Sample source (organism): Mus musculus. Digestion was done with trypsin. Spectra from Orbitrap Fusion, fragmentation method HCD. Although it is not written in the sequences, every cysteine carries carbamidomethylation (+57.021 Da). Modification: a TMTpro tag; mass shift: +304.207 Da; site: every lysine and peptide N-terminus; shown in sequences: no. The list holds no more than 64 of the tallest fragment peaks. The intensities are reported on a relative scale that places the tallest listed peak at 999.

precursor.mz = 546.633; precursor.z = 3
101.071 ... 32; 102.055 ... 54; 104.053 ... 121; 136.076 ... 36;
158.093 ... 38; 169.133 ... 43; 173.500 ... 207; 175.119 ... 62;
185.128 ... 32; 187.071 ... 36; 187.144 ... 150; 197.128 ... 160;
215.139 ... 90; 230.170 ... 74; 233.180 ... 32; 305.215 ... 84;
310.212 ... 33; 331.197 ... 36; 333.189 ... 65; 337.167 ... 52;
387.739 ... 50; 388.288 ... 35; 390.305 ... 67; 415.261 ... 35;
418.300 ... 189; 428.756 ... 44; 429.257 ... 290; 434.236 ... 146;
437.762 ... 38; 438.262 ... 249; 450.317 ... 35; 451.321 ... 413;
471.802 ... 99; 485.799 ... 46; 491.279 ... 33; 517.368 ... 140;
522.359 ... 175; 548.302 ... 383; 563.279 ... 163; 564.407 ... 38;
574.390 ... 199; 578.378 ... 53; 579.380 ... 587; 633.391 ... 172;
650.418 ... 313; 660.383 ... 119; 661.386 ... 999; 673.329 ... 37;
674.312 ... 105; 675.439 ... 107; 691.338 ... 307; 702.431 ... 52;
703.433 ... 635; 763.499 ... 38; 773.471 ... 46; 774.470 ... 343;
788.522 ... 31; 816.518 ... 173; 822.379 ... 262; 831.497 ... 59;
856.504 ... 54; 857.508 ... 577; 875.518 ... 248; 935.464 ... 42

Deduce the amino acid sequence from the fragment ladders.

Precursor m/z 546.633 at 3+ works out to 1636.877 Da neutral mass.

For the y series, read from the C-terminus and start from water plus a proton (19.018):
y1 175.119: +156.101 = R
y3 333.189: +158.070 = perhaps A + S, or G + T (order unknown)
y4 434.236: +101.047 = T
y5 563.279: +129.043 = E
y6 691.338: +128.059 = Q
y7 822.379: +131.041 = M
y8 935.464: +113.085 = L/I
MH+ minus the last y ion: 702.42 = a gap that this step does not resolve

b-ion ladder, read starting at the N-terminus, from a single proton (1.007):
b1 418.300: +417.293 = L/I with the terminal +304.21
b2 517.368: +99.068 = V
b3 574.390: +57.022 = G
b4 703.433: +129.043 = E
b5 816.518: +113.085 = L/I

These singly charged ions give only part of the sequence: LVGELMQET{158.070}R. Leu and Ile weigh the same, so both are written L.

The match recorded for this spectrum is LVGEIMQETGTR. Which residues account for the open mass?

The gap of 158.070 is GT, calculated 158.069.
Total: 1636.878 Da calculated, 1636.877 Da from the precursor.

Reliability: 99%
Annotation:
ion	m/z
y1	175.119
y3	333.189
y4	434.236
y5	563.279
y6	691.338
y7	822.379
y8	935.464
b1	418.300
b2	517.368
b3	574.390
b4	703.433
b5	816.518
y1-NH3	158.093
y6-H2O	673.329
y6-NH3	674.312
y6-H2O^2	337.167
a1	390.305
a4	675.439
a5	788.522
imm(Q)	101.071
imm(E)	102.055
imm(M)	104.053
whole tag	305.215
Likely co-fragmented peptide: EGGLLTLAGAK, charge 3, m/z 546.68; its peaks: y1 451.321, b2 491.279, y2 522.359, b3 548.302, y3 579.380, y4 650.418, b4 661.386, y5 763.499, b5 774.470, b6 875.518